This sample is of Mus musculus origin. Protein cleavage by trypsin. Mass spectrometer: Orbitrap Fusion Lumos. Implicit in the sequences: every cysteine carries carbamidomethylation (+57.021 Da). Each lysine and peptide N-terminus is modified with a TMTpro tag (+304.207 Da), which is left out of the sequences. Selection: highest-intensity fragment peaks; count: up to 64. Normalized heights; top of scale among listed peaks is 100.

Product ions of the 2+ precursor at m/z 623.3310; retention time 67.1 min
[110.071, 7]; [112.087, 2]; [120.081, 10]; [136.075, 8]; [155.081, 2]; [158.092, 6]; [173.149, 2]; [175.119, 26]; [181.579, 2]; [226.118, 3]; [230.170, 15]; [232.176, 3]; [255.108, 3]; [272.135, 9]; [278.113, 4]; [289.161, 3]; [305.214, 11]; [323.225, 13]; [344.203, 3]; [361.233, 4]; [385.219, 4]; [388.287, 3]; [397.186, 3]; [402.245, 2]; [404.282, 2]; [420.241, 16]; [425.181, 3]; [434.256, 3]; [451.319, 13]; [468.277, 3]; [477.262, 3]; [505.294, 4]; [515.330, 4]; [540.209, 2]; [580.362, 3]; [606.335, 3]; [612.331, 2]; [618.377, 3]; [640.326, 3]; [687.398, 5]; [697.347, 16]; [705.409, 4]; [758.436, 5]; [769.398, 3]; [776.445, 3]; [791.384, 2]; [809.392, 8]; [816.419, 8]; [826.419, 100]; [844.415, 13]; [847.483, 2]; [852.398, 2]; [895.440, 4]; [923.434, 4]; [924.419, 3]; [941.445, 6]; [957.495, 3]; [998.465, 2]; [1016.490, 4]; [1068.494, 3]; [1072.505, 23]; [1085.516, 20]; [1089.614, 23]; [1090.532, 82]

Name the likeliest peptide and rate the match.
N[Deamidated]GYGFINR
Match confidence: 99%

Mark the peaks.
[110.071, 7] n/a; [112.087, 2] imm(R-NH3); [120.081, 10] imm(F); [136.075, 8] imm(Y); [155.081, 2] n/a; [158.092, 6] y1-NH3; [173.149, 2] n/a; [175.119, 26] y1; [181.579, 2] n/a; [226.118, 3] n/a; [230.170, 15] n/a; [232.176, 3] n/a; [255.108, 3] n/a; [272.135, 9] y2-NH3; [278.113, 4] int. GYG; [289.161, 3] y2; [305.214, 11] intact tag; [323.225, 13] n/a; [344.203, 3] n/a; [361.233, 4] n/a; [385.219, 4] y3-NH3; [388.287, 3] n/a; [397.186, 3] n/a; [402.245, 2] y3; [404.282, 2] n/a; [420.241, 16] b1; [425.181, 3] int. GYGF; [434.256, 3] n/a; [451.319, 13] n/a; [468.277, 3] n/a; [477.262, 3] b2; [505.294, 4] n/a; [515.330, 4] n/a; [540.209, 2] n/a; [580.362, 3] n/a; [606.335, 3] y5; [612.331, 2] a3; [618.377, 3] n/a; [640.326, 3] b3; [687.398, 5] n/a; [697.347, 16] b4; [705.409, 4] n/a; [758.436, 5] n/a; [769.398, 3] y6; [776.445, 3] n/a; [791.384, 2] n/a; [809.392, 8] y7-NH3; [816.419, 8] a5; [826.419, 100] y7; [844.415, 13] b5; [847.483, 2] n/a; [852.398, 2] n/a; [895.440, 4] n/a; [923.434, 4] n/a; [924.419, 3] n/a; [941.445, 6] n/a; [957.495, 3] b6; [998.465, 2] n/a; [1016.490, 4] n/a; [1068.494, 3] n/a; [1072.505, 23] n/a; [1085.516, 20] n/a; [1089.614, 23] n/a; [1090.532, 82] n/a